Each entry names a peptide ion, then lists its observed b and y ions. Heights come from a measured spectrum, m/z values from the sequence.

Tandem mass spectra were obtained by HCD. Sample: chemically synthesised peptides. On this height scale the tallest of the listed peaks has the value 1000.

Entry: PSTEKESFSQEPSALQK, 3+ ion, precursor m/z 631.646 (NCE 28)
peak 147.113 I=74 (y1)
peak 185.092 I=117 (b2)
peak 275.171 I=90 (y2)
peak 286.140 I=20 (b3)
peak 322.192 I=253 (y6++)
peak 336.664 I=11 (b6++)
peak 380.180 I=13 (b7++)
peak 388.255 I=70 (y3)
peak 415.182 I=76 (b4)
peak 450.743 I=10 (y8++)
peak 453.714 I=24 (b8++)
peak 459.293 I=48 (y4)
peak 494.259 I=8 (y9++)
peak 543.277 I=50 (b5)
peak 546.325 I=79 (y5)
peak 561.259 I=81 (b10++)
peak 625.780 I=147 (b11++)
peak 643.377 I=1000 (y6)
peak 672.320 I=48 (b6)
peak 674.307 I=14 (b12++)
peak 717.823 I=10 (b13++)
peak 739.878 I=40 (y13++)
peak 753.341 I=21 (b14++)
peak 759.352 I=48 (b7)
peak 772.420 I=202 (y7)
peak 804.399 I=31 (y14++)
peak 809.883 I=12 (b15++)
peak 854.923 I=115 (y15++)
peak 898.439 I=184 (y16++)
peak 900.479 I=72 (y8)
peak 906.420 I=64 (b8)
peak 987.511 I=107 (y9)
peak 993.452 I=60 (b9)
peak 1121.511 I=43 (b10)
peak 1134.579 I=18 (y10)
peak 1221.611 I=33 (y11)
peak 1250.554 I=66 (b11)
peak 1350.654 I=25 (y12)

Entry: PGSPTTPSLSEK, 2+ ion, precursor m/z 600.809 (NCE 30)
peak 147.113 I=386 (y1)
peak 155.081 I=637 (b2)
peak 242.114 I=867 (b3)
peak 276.155 I=84 (y2)
peak 363.187 I=123 (y3)
peak 480.256 I=534 (y9++)
peak 523.772 I=150 (y10++)
peak 541.262 I=115 (b6)
peak 552.283 I=94 (y11++)
peak 660.356 I=788 (y6)
peak 761.404 I=259 (y7)
peak 862.452 I=230 (y8)
peak 959.504 I=1000 (y9)
peak 1046.536 I=219 (y10)
peak 1103.558 I=489 (y11)

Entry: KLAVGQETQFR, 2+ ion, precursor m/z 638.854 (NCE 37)
peak 175.119 I=154 (y1)
peak 242.186 I=81 (b2)
peak 313.223 I=96 (b3)
peak 322.187 I=45 (y2)
peak 412.292 I=57 (b4)
peak 433.212 I=37 (y7++)
peak 450.246 I=44 (y3)
peak 469.313 I=7 (b5)
peak 551.294 I=200 (y4)
peak 597.372 I=6 (b6)
peak 680.336 I=110 (y5)
peak 726.414 I=8 (b7)
peak 808.395 I=116 (y6)
peak 865.416 I=925 (y7)
peak 955.521 I=7 (b9)
peak 964.485 I=473 (y8)
peak 1035.522 I=1000 (y9)
peak 1148.606 I=419 (y10)

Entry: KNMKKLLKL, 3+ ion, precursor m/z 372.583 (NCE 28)
peak 132.102 I=677 (y1)
peak 243.145 I=41 (b2)
peak 243.686 I=35 (y4++)
peak 260.197 I=877 (y2)
peak 307.734 I=158 (y5++)
peak 315.691 I=124 (b5++)
peak 372.233 I=124 (b6++)
peak 373.281 I=379 (y3)
peak 374.186 I=270 (b3)
peak 428.775 I=439 (b7++)
peak 437.301 I=250 (y7++)
peak 486.365 I=434 (y4)
peak 492.823 I=175 (b8++)
peak 494.323 I=1000 (y8++)
peak 502.281 I=242 (b4)
peak 614.460 I=263 (y5)
peak 630.376 I=64 (b5)
peak 742.555 I=208 (y6)
peak 743.460 I=69 (b6)
peak 856.544 I=245 (b7)
peak 873.595 I=28 (y7)

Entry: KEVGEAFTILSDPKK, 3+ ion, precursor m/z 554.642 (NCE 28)
peak 147.113 I=62 (y1)
peak 186.634 I=33 (y3++)
peak 258.145 I=22 (b2)
peak 272.142 I=5 (b5++)
peak 275.208 I=21 (y2)
peak 287.663 I=21 (y5++)
peak 307.661 I=12 (b6++)
peak 344.205 I=166 (y6++)
peak 357.213 I=32 (b3)
peak 372.261 I=649 (y3)
peak 381.195 I=22 (b7++)
peak 400.747 I=122 (y7++)
peak 431.719 I=219 (b8++)
peak 451.271 I=95 (y8++)
peak 487.287 I=106 (y4)
peak 524.805 I=33 (y9++)
peak 543.277 I=104 (b5)
peak 544.803 I=18 (b10++)
peak 560.324 I=14 (y10++)
peak 574.320 I=747 (y5)
peak 588.319 I=12 (b11++)
peak 614.314 I=386 (b6)
peak 653.356 I=39 (y12++)
peak 687.404 I=1000 (y6)
peak 702.890 I=70 (y13++)
peak 758.406 I=30 (b14++)
peak 761.383 I=314 (b7)
peak 767.412 I=67 (y14++)
peak 800.488 I=333 (y7)
peak 862.430 I=445 (b8)
peak 901.535 I=214 (y8)
peak 975.515 I=245 (b9)
peak 1048.604 I=22 (y9)
peak 1088.599 I=6 (b10)
peak 1119.641 I=10 (y10)
peak 1290.658 I=12 (b12)

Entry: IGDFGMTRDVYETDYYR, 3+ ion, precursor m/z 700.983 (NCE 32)
peak 171.113 I=153 (b2)
peak 175.119 I=265 (y1)
peak 286.140 I=211 (b3)
peak 338.182 I=31 (y2)
peak 501.246 I=305 (y3)
peak 616.273 I=70 (y4)
peak 690.315 I=38 (y10++)
peak 717.320 I=183 (y5)
peak 740.839 I=66 (y11++)
peak 806.359 I=123 (y12++)
peak 834.870 I=531 (y13++)
peak 846.363 I=100 (y6)
peak 878.419 I=22 (b8)
peak 908.404 I=668 (y14++)
peak 965.917 I=280 (y15++)
peak 993.446 I=57 (b9)
peak 994.428 I=1000 (y16++)
peak 1009.426 I=118 (y7)
peak 1092.514 I=33 (b10)
peak 1223.521 I=39 (y9)

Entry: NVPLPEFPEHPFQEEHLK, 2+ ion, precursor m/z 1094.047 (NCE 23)
peak 214.119 I=30 (b2)
peak 311.171 I=29 (b3)
peak 397.256 I=15 (y3)
peak 424.255 I=36 (b4)
peak 650.351 I=13 (b6)
peak 797.419 I=52 (b7)
peak 882.423 I=301 (y14++)
peak 964.452 I=41 (b16++)
peak 987.491 I=1000 (y16++)
peak 1020.994 I=73 (b17++)
peak 1027.521 I=63 (y8)
peak 1037.026 I=29 (y17++)
peak 1160.573 I=28 (b10)
peak 1164.580 I=12 (y9)
peak 1390.675 I=65 (y11)
peak 1537.743 I=31 (y12)
peak 1763.839 I=39 (y14)

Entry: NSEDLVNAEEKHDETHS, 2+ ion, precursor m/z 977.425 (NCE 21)
peak 243.109 I=162 (y2)
peak 658.304 I=127 (b6)
peak 725.285 I=149 (y6)
peak 754.852 I=153 (y13++)
peak 812.366 I=116 (y14++)
peak 853.380 I=182 (y7)
peak 876.887 I=92 (y15++)
peak 920.403 I=95 (y16++)
peak 924.903 I=1000 (b16++)
peak 982.422 I=142 (y8)
peak 1101.469 I=87 (b10)
peak 1182.502 I=161 (y10)
peak 1296.545 I=224 (y11)
peak 1395.614 I=181 (y12)
peak 1481.650 I=106 (b13)
peak 1610.693 I=147 (b14)

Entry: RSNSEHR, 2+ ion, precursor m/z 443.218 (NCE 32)
peak 175.119 I=1000 (y1)
peak 244.140 I=22 (b2)
peak 312.178 I=813 (y2)
peak 356.162 I=128 (b6++)
peak 358.183 I=22 (b3)
peak 365.167 I=90 (y6++)
peak 445.215 I=86 (b4)
peak 528.253 I=89 (y4)
peak 574.258 I=855 (b5)
peak 642.295 I=110 (y5)
peak 711.317 I=412 (b6)
peak 729.327 I=335 (y6)

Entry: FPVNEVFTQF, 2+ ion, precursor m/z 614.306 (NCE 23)
peak 166.086 I=991 (y1)
peak 294.145 I=298 (y2)
peak 344.197 I=33 (b3)
peak 395.193 I=202 (y3)
peak 458.240 I=32 (b4)
peak 542.261 I=105 (y4)
peak 587.282 I=116 (b5)
peak 641.329 I=43 (y5)
peak 686.351 I=754 (b6)
peak 770.372 I=32 (y6)
peak 833.419 I=1000 (b7)
peak 934.467 I=377 (b8)
peak 1062.526 I=609 (b9)

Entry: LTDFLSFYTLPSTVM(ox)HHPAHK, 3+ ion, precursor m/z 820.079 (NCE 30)
peak 147.113 I=201 (y1)
peak 215.139 I=560 (b2)
peak 284.172 I=160 (y2)
peak 330.166 I=722 (b3)
peak 355.209 I=74 (y3)
peak 452.262 I=614 (y4)
peak 477.234 I=510 (b4)
peak 589.320 I=154 (y5)
peak 590.318 I=244 (b5)
peak 629.311 I=832 (y11++)
peak 677.350 I=92 (b6)
peak 685.854 I=197 (y12++)
peak 726.379 I=113 (y6)
peak 736.377 I=344 (y13++)
peak 817.909 I=323 (y14++)
peak 873.415 I=113 (y7)
peak 891.443 I=386 (y15++)
peak 934.959 I=775 (y16++)
peak 935.458 I=648 (b16++)
peak 987.482 I=82 (b8)
peak 991.501 I=212 (y17++)
peak 1052.514 I=69 (b18++)
peak 1073.531 I=70 (y9)
peak 1122.549 I=151 (y19++)
peak 1160.563 I=75 (y10)
peak 1257.616 I=1000 (y11)
peak 1370.700 I=80 (y12)
peak 1471.747 I=70 (y13)

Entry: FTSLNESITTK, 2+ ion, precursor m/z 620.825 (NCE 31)
peak 147.113 I=61 (y1)
peak 248.160 I=103 (y2)
peak 249.123 I=337 (b2)
peak 336.155 I=46 (b3)
peak 349.208 I=250 (y3)
peak 396.709 I=20 (y7++)
peak 449.239 I=9 (b4)
peak 453.251 I=19 (y8++)
peak 462.292 I=73 (y4)
peak 547.290 I=26 (y10++)
peak 549.324 I=211 (y5)
peak 563.282 I=8 (b5)
peak 678.367 I=183 (y6)
peak 692.325 I=14 (b6)
peak 792.410 I=616 (y7)
peak 905.494 I=227 (y8)
peak 992.526 I=1000 (y9)
peak 1093.573 I=216 (y10)

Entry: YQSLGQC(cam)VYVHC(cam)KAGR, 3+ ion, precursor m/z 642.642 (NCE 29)
peak 175.119 I=13 (y1)
peak 232.140 I=13 (y2)
peak 292.129 I=340 (b2)
peak 303.178 I=29 (y3)
peak 364.685 I=39 (y6++)
peak 379.161 I=76 (b3)
peak 414.219 I=11 (y7++)
peak 431.272 I=14 (y4)
peak 495.751 I=36 (y8++)
peak 545.285 I=32 (y9++)
peak 591.303 I=90 (y5)
peak 625.300 I=148 (y10++)
peak 689.329 I=44 (y11++)
peak 717.840 I=474 (y12++)
peak 728.362 I=175 (y6)
peak 774.382 I=225 (y13++)
peak 817.898 I=1000 (y14++)
peak 827.430 I=81 (y7)
peak 881.927 I=36 (y15++)
peak 990.494 I=124 (y8)
peak 1089.562 I=39 (y9)
peak 1249.593 I=30 (y10)